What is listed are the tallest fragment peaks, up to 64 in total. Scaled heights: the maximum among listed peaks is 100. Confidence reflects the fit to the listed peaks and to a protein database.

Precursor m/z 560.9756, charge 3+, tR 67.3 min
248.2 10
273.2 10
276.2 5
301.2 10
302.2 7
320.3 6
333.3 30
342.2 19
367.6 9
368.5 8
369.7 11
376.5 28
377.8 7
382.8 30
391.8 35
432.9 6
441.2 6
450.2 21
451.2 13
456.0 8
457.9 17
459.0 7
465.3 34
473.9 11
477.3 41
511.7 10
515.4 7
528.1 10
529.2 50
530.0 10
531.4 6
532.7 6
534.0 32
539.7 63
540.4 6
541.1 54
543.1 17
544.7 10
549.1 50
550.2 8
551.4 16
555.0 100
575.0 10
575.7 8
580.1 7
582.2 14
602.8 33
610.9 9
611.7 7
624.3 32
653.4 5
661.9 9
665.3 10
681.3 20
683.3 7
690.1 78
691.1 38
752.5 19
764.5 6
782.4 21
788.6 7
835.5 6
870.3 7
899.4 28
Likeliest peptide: (tmt)-SQHTVFQM(ox)TK(tmt) (99%)
Bonds covered: 7 of 9; Measured neutral mass: 1679.905 Da; Stretches of unproven order: S1-H3
Labelled peaks: 376.5 [y1], 477.3 [y2], 624.3 [y3], 752.5 [y4], 899.4 [y5], 450.2 [y5(2+)], 582.2 [b3], 683.3 [b4], 342.2 [b4(2+)], 782.4 [b5], 391.8 [b5(2+)], 465.3 [b6(2+)], 529.2 [b7(2+)], 602.8 [b8(2+)], 653.4 [b9(2+)], 665.3 [b4-H2O], 764.5 [b5-H2O], 382.8 [b5-H2O(2+)], 555.0 [p-H2O(3+)]

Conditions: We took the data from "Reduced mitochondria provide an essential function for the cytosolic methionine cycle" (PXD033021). Sample from Paratrimastix pyriformis. Conditions of this sample: material: cells; tmt channels: differential centrifugation subcellular fractions (LOPIT). The protease used was trypsin. Instrument and fragmentation method: Orbitrap Fusion, CID. Fragment masses are of low resolution, good to about 0.5 m/z.